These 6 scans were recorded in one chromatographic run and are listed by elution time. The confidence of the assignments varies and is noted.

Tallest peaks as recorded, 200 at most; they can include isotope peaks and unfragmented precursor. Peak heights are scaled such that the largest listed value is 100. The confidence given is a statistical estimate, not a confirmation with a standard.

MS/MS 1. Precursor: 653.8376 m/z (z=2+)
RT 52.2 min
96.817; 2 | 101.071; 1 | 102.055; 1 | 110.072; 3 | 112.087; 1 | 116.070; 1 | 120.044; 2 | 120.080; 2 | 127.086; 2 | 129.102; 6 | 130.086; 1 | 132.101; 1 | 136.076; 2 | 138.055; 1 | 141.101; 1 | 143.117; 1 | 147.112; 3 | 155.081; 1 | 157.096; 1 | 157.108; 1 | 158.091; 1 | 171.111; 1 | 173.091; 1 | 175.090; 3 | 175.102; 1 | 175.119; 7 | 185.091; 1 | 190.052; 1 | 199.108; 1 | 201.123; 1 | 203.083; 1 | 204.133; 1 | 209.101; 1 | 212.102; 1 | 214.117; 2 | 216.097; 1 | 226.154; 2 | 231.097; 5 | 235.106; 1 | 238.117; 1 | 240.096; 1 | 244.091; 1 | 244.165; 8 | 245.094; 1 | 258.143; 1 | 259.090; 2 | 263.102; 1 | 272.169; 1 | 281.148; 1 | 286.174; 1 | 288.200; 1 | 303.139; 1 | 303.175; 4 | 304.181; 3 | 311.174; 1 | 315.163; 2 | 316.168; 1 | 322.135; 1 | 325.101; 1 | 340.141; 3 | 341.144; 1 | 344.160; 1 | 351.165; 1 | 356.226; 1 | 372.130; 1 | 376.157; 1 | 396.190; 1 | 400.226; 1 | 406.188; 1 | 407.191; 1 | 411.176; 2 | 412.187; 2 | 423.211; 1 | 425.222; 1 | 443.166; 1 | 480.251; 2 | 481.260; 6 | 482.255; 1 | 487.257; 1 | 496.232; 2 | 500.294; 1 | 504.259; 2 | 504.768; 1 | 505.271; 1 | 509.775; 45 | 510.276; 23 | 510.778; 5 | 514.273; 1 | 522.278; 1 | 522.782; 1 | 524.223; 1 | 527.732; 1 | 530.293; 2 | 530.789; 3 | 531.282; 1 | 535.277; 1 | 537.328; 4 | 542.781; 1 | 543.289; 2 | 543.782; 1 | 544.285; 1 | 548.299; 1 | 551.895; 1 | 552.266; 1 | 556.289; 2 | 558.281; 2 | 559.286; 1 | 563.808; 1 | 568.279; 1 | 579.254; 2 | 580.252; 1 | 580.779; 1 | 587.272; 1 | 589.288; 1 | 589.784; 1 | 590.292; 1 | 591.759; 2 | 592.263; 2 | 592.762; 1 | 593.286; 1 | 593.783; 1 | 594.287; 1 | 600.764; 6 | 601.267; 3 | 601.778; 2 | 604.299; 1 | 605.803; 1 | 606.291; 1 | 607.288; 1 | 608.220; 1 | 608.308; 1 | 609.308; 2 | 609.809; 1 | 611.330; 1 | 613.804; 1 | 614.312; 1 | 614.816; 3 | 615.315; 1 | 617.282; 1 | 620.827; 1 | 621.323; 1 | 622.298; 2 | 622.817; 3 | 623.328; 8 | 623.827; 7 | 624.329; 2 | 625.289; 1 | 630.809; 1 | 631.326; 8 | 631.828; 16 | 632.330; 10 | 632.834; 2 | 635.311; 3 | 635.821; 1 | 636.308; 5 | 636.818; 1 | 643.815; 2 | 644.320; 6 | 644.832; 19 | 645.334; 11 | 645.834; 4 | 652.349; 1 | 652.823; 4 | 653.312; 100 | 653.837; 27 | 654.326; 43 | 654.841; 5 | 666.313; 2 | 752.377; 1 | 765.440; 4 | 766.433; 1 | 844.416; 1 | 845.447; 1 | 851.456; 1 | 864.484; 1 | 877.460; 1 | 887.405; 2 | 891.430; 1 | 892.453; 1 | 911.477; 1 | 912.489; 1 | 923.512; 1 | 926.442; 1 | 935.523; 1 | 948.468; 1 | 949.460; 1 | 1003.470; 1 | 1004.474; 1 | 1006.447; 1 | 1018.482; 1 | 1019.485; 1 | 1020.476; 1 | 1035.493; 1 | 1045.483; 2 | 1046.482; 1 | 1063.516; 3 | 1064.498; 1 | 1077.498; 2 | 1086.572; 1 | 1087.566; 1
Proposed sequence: no confident match
Neutral mass: 1305.661 Da

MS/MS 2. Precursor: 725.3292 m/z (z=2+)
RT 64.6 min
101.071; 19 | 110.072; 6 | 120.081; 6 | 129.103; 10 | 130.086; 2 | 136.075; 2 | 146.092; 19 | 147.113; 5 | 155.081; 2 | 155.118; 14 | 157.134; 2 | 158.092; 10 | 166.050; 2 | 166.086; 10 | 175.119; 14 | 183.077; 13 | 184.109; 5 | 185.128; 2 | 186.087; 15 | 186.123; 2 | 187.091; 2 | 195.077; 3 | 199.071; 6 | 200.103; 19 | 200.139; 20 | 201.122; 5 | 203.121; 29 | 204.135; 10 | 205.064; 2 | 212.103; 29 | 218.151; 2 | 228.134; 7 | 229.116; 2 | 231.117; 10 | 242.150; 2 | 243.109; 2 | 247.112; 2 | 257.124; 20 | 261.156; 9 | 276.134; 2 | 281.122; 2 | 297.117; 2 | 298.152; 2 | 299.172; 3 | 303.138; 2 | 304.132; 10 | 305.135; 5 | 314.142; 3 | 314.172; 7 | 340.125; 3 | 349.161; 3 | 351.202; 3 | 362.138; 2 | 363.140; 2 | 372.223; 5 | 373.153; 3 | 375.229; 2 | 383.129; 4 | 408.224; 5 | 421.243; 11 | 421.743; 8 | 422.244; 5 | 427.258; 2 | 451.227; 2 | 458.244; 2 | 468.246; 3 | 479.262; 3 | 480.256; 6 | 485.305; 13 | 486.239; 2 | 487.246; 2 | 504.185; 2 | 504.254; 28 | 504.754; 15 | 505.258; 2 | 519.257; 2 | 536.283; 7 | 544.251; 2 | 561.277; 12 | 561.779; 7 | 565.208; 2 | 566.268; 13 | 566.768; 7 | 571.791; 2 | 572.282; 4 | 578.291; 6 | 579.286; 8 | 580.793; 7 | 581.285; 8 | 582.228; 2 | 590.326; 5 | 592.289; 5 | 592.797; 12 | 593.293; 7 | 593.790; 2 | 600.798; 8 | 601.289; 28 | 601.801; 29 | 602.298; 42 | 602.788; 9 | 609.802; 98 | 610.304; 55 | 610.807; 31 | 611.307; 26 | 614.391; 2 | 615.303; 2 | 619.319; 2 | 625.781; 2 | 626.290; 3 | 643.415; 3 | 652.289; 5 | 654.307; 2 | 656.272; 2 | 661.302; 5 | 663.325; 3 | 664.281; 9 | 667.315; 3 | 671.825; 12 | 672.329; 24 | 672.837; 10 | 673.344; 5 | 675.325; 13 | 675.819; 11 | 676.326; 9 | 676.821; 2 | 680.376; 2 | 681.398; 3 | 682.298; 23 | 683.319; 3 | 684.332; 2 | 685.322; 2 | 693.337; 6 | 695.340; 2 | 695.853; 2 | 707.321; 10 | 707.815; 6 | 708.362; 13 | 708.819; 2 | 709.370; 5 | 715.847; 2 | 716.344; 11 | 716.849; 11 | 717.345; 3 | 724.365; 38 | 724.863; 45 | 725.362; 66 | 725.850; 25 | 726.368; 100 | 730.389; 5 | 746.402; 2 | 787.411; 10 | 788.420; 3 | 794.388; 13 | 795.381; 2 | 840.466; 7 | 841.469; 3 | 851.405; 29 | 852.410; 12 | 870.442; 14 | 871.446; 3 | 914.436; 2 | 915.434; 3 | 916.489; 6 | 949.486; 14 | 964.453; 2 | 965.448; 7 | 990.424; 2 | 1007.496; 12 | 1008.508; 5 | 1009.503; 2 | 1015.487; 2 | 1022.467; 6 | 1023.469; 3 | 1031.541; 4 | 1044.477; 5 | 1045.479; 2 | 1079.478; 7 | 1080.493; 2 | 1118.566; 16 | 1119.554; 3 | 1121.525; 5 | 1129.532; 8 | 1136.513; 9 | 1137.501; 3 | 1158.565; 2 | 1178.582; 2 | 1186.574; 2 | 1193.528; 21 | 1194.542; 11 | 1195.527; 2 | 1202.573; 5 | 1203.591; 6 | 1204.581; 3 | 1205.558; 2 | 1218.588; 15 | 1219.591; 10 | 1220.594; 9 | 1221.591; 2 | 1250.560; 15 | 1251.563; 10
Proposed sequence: no peptide assigned
Neutral mass: 1448.644 Da

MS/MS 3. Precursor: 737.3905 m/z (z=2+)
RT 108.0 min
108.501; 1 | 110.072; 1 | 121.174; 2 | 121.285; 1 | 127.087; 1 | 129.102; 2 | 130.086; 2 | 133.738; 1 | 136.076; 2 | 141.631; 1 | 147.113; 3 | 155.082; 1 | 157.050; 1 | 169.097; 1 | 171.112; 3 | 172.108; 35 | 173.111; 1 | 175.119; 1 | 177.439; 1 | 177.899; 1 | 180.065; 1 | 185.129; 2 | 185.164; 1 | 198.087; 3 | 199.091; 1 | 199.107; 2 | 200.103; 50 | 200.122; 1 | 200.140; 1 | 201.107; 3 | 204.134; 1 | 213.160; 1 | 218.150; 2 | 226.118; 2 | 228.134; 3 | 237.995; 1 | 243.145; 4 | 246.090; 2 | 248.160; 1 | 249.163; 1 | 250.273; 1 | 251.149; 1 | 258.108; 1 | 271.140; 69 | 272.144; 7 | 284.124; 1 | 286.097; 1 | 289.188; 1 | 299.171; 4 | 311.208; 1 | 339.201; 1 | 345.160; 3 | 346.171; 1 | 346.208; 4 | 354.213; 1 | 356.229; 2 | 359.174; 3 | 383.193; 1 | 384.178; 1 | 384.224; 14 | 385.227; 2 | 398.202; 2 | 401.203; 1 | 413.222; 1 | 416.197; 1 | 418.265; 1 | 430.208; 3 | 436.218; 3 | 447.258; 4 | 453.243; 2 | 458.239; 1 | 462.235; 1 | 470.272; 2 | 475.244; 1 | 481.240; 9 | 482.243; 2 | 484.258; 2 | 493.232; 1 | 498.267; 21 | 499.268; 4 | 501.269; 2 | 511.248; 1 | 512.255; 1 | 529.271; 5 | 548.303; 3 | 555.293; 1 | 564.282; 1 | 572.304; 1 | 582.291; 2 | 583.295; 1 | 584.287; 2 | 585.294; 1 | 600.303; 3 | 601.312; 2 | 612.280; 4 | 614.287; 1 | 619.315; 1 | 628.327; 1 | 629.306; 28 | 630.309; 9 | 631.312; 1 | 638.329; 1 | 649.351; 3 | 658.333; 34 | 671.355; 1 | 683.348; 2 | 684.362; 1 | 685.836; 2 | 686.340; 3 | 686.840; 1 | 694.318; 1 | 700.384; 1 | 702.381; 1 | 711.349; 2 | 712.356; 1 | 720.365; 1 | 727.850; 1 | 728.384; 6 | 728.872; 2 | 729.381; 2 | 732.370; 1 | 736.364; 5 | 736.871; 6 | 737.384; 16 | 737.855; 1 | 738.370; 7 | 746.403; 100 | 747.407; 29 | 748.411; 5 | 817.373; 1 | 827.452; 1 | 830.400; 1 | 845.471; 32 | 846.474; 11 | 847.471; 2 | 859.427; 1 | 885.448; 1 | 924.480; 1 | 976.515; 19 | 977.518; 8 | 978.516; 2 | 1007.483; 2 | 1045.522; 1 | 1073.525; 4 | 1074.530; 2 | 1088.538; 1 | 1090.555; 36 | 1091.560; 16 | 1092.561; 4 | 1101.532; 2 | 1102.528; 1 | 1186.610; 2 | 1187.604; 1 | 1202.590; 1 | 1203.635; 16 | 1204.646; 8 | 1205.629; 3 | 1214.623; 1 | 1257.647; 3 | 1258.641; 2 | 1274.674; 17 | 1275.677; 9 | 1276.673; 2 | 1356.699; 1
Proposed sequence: (+57.02)-AAALNMVPTTTGAAK
Posterior probability: 60%
Competing matches: none of these, probability 40%
Neutral mass: 1472.766 Da
Explained peaks:
129.102: y1-H2O
130.086: y1-NH3
147.113: y1
171.112: int PT-CO
172.108: a2
173.111: a2 M+1
185.129: int AL
199.107: int PT
200.103: b2
200.140: y2-H2O
201.107: b2 M+1
218.150: y2
228.134: int LN
243.145: a3
246.090: int NM
271.140: b3
272.144: b3 M+1
289.188: y3
299.171: int ALN
345.160: int NMV
346.208: y4
356.229: a4
359.174: int LNM
384.224: b4
385.227: b4 M+1
401.203: int PTTT
430.208: int ALNM
447.258: y5
458.239: int LNMV
470.272: a5
481.240: b5-NH3
482.243: b5-NH3 M+1
498.267: b5
499.268: b5 M+1
548.303: y6
601.312: a6
612.280: b6-NH3
629.306: b6
630.309: b6 M+1
631.312: b6 M+2
649.351: y7
711.349: b7-NH3
712.356: b7-NH3 M+1
728.872: prec-NH3 2+
746.403: y8
747.407: y8 M+1
748.411: y8 M+2
845.471: y9
846.474: y9 M+1
847.471: y9 M+2
976.515: y10
977.518: y10 M+1
978.516: y10 M+2
1073.525: y11-NH3
1074.530: y11-NH3 M+1
1090.555: y11
1091.560: y11 M+1
1092.561: y11 M+2
1186.610: y12-NH3
1187.604: y12-NH3 M+1
1203.635: y12
1204.646: y12 M+1
1257.647: y13-NH3
1258.641: y13-NH3 M+1
1274.674: y13
1275.677: y13 M+1
1276.673: y13 M+2

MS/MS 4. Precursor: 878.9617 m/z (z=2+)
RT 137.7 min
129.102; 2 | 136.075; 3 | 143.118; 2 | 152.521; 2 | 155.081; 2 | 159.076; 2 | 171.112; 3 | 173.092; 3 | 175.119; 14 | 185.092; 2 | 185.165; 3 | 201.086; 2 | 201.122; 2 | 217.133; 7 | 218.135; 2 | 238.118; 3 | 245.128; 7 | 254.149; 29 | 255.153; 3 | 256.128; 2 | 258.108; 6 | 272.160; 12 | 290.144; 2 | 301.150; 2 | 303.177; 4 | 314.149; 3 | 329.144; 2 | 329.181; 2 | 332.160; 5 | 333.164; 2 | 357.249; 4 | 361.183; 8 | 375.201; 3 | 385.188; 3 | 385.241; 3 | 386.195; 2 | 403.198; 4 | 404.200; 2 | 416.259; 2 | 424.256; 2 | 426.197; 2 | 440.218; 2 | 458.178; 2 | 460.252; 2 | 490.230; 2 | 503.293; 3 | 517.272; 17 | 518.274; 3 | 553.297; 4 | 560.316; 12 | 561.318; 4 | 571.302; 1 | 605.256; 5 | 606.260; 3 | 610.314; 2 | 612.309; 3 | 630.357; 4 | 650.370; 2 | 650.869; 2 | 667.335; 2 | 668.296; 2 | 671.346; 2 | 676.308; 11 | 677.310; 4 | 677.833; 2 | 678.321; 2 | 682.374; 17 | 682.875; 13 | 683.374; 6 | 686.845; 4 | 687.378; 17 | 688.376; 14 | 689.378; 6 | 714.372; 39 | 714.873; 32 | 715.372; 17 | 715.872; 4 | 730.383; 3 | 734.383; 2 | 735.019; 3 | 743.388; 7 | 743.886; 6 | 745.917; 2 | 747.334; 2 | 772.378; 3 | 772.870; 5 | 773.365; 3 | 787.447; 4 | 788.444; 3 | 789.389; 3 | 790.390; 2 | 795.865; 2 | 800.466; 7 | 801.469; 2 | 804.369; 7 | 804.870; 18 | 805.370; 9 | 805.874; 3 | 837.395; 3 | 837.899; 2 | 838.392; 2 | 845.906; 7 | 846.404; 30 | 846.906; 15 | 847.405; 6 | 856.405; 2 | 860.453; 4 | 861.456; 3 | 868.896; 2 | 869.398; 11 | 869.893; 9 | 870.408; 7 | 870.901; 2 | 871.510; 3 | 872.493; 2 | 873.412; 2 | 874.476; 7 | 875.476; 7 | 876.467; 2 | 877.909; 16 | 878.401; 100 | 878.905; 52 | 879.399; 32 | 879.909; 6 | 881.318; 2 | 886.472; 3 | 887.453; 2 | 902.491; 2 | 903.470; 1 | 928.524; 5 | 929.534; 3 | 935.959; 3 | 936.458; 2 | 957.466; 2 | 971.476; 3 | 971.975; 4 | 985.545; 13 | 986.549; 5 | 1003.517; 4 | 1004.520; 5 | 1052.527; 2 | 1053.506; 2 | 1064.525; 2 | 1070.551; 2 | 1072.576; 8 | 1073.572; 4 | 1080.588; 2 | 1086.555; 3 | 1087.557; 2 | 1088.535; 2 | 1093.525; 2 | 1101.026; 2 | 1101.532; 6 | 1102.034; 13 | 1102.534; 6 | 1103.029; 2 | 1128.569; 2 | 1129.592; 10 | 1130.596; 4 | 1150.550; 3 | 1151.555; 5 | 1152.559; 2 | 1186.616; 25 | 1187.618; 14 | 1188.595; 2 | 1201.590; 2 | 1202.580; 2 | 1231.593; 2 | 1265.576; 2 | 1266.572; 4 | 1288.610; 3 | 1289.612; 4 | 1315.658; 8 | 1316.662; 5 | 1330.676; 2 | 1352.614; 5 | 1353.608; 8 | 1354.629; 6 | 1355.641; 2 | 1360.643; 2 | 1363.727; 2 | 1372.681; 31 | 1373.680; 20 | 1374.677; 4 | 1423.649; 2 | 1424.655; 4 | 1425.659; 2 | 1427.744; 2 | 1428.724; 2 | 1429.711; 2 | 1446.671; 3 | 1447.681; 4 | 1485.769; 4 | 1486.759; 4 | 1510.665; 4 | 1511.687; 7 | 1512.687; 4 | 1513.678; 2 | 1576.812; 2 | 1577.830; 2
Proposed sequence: ATVIGEGGSGGALGIGVADR
Posterior probability: 99%
Theoretical neutral mass: 1755.9115 Da | Neutral mass: 1755.909 Da | Order not shown by the fragments: A1-T2
Explained peaks:
155.081: b2-H2O
173.092: b2
175.119: y1
254.149: b3-H2O
255.153: b3-H2O M+1
272.160: b3
290.144: y2
357.249: a4
361.183: y3
385.241: b4
424.256: b5-H2O
460.252: y4
517.272: y5
518.274: y5 M+1
553.297: b6-H2O
571.302: b6
610.314: b7-H2O
630.357: y6
667.335: b8-H2O
677.833: y16-H2O 2+
686.845: y16 2+
687.378: y7
688.376: y7 M+1
689.378: y7 M+2
734.383: y17-H2O 2+
743.388: y17 2+
743.886: y17 2+ M+1
772.378: b9
800.466: y8
801.469: y8 M+1
871.510: y9
928.524: y10
929.534: y10 M+1
957.466: b12
985.545: y11
986.549: y11 M+1
1052.527: b13-H2O
1070.551: b13
1072.576: y12
1073.572: y12 M+1
1129.592: y13
1130.596: y13 M+1
1186.616: y14
1187.618: y14 M+1
1315.658: y15
1316.662: y15 M+1
1372.681: y16
1373.680: y16 M+1
1374.677: y16 M+2
1485.769: y17

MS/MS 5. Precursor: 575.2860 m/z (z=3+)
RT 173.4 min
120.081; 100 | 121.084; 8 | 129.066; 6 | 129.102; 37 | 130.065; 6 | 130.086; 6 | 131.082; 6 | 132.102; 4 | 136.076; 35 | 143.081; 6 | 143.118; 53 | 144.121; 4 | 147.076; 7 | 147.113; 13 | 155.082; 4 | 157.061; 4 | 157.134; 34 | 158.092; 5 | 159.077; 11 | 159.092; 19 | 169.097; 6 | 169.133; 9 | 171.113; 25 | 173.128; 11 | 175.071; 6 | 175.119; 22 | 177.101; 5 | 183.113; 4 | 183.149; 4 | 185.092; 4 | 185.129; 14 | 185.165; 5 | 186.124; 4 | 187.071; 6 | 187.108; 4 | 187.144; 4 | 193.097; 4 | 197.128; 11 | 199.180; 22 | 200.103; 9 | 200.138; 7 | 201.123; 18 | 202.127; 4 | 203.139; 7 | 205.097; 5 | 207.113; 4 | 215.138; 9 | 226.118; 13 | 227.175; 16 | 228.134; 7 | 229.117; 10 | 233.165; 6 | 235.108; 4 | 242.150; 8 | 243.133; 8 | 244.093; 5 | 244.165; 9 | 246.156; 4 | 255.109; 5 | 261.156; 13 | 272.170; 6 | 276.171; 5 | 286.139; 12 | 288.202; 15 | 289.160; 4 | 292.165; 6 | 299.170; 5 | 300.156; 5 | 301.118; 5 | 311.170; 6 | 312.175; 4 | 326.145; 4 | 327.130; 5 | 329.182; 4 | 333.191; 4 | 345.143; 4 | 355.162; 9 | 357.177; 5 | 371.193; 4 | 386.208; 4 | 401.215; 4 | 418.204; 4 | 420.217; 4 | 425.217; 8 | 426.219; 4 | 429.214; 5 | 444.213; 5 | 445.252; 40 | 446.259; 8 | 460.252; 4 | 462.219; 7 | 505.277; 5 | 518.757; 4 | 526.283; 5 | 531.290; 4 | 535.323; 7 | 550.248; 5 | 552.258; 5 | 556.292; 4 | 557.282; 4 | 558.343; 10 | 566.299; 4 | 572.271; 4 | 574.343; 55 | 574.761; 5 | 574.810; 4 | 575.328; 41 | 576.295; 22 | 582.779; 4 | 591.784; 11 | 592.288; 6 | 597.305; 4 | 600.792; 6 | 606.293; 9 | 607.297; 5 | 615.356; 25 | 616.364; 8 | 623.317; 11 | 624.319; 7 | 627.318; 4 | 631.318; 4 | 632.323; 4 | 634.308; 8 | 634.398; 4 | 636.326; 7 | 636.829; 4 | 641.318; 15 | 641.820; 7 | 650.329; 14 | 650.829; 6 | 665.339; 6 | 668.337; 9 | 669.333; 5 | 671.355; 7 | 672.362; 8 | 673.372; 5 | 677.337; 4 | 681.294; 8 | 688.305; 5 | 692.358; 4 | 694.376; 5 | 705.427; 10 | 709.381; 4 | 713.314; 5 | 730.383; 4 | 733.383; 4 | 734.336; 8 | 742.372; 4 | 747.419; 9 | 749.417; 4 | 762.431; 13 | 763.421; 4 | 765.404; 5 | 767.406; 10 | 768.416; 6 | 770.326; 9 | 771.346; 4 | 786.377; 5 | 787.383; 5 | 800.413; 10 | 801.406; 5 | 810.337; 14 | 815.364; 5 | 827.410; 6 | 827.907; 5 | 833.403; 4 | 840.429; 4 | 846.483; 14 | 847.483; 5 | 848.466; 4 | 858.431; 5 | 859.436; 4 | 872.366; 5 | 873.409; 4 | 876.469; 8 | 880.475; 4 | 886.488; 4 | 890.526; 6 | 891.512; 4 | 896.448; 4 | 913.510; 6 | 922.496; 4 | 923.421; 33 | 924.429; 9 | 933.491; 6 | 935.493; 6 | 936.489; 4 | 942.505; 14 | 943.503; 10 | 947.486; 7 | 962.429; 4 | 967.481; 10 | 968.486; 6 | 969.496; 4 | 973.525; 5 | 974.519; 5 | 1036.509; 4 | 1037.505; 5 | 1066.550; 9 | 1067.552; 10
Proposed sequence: ASGFEENLNFGIGVNR
Posterior probability: 90%
Theoretical neutral mass: 1722.8325 Da | Neutral mass: 1722.836 Da | Order not shown by the fragments: A1-S2, G3-L8, G11-I12, G13-V14
Explained peaks:
120.081: Imm-F
121.084: Imm-F M+1
131.082: a2
158.092: y1-NH3
159.077: b2
175.119: y1
289.160: y2
445.252: y4
446.259: y4 M+1
615.356: y6
616.364: y6 M+1
762.431: y7
876.469: y8
962.429: b9

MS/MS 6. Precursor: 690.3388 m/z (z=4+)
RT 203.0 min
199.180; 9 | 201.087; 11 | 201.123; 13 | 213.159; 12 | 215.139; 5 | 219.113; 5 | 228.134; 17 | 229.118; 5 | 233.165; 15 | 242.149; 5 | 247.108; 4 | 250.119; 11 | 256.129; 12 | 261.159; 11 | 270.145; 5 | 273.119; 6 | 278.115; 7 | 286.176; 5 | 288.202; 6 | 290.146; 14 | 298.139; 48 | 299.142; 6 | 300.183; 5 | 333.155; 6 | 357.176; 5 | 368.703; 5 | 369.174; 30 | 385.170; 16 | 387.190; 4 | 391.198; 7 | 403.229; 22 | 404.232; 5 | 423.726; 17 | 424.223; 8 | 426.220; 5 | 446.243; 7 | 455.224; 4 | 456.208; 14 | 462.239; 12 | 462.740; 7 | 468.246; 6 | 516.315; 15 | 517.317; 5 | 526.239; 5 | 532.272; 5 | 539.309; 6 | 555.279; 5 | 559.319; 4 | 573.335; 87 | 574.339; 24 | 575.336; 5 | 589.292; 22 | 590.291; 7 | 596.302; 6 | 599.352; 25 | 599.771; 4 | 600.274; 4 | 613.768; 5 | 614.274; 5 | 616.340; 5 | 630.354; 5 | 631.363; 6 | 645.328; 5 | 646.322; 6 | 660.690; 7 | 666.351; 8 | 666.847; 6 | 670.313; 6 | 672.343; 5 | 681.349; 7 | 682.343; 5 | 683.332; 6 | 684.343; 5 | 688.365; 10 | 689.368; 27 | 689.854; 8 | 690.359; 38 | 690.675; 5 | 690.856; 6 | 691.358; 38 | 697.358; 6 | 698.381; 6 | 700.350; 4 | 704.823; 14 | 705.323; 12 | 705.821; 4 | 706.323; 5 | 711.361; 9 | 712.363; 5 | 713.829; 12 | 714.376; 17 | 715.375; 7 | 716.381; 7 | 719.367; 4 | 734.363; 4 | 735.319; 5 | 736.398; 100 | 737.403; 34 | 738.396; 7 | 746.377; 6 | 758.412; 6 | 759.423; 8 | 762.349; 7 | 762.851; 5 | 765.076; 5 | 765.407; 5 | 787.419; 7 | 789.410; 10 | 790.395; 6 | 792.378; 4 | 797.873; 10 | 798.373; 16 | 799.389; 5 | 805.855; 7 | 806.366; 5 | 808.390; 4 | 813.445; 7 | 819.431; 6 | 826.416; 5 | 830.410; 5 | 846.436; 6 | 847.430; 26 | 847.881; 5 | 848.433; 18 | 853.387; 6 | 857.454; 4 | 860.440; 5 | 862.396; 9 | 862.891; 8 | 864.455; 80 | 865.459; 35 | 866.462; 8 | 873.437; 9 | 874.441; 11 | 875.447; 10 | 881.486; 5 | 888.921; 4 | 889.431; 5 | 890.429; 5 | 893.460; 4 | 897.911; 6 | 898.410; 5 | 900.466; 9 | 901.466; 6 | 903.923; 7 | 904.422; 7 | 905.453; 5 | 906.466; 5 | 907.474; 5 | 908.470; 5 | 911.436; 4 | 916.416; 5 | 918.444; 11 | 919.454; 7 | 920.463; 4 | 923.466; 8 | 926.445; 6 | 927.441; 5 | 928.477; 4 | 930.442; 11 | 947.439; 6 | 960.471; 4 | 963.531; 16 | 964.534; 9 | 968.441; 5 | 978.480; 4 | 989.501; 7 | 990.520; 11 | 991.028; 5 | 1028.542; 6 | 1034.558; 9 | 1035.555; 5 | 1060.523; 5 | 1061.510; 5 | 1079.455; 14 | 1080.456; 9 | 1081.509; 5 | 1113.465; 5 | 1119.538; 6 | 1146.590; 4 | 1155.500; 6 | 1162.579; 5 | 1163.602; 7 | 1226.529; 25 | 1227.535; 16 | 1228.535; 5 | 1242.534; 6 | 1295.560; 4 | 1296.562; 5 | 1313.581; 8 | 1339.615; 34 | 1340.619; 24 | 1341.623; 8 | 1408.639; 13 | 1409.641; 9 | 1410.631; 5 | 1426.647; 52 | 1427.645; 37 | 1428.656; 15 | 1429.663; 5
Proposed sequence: IAEDTDRDYFLSPAEAVQYGLIDR with an M+1 precursor
Posterior probability: 99%
Theoretical neutral mass: 2756.3293 Da | Neutral mass: 2757.326 Da (M+1 peak) | Order not shown by the fragments: I1-Y9, D23-R24
Explained peaks:
201.087: int AE
201.123: int LS
228.134: int VQ
229.118: int ID
233.165: int FL-CO
256.129: int SPA
261.159: int FL
273.119: y2-NH3
286.176: a3
290.146: y2
298.139: int PAE
299.142: int PAE M+1
368.703: y6 2+
369.174: int PAEA
385.170: int SPAE
391.198: int VQY
403.229: y3
404.232: y3 M+1
423.726: y7-H2O 2+
424.223: y7-NH3 2+
468.246: int PAEAV
516.315: y4
517.317: y4 M+1
573.335: y5
574.339: y5 M+1
596.302: int PAEAVQ
613.768: b10 2+
614.274: b10 2+ M+1
666.351: y12 2+
666.847: y12 2+ M+1
670.313: b11 2+
704.823: b12-H2O 2+
705.323: b12-H2O 2+ M+1
705.821: b12-H2O 2+ M+2
706.323: b12-H2O 2+ M+3
713.829: b12 2+
719.367: y6-NH3
736.398: y6
737.403: y6 M+1
762.349: b13 2+
762.851: b13 2+ M+1
797.873: b14 2+
798.373: b14 2+ M+1
846.436: y7-H2O
847.430: y7-NH3
848.433: y7-NH3 M+1
853.387: b15-H2O 2+
862.396: b15 2+
862.891: b15 2+ M+1
864.455: y7
865.459: y7 M+1
866.462: y7 M+2
897.911: b16 2+
898.410: b16 2+ M+1
947.439: b17 2+
963.531: y8
964.534: y8 M+1
1034.558: y9
1035.555: y9 M+1
1079.455: b9
1080.456: b9 M+1
1146.590: y10-NH3
1163.602: y10
1226.529: b10
1227.535: b10 M+1
1228.535: b10 M+2
1339.615: b11
1340.619: b11 M+1
1341.623: b11 M+2
1408.639: b12-H2O
1409.641: b12-H2O M+1
1426.647: b12
1427.645: b12 M+1
1428.656: b12 M+2
1429.663: b12 M+3

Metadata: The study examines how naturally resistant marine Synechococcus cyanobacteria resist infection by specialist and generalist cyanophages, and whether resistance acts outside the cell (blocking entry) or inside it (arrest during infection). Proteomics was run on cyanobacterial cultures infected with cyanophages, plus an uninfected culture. The peptides result from digestion with trypsin. For these measurements the instrument was Q Exactive and fragmentation was done by HCD.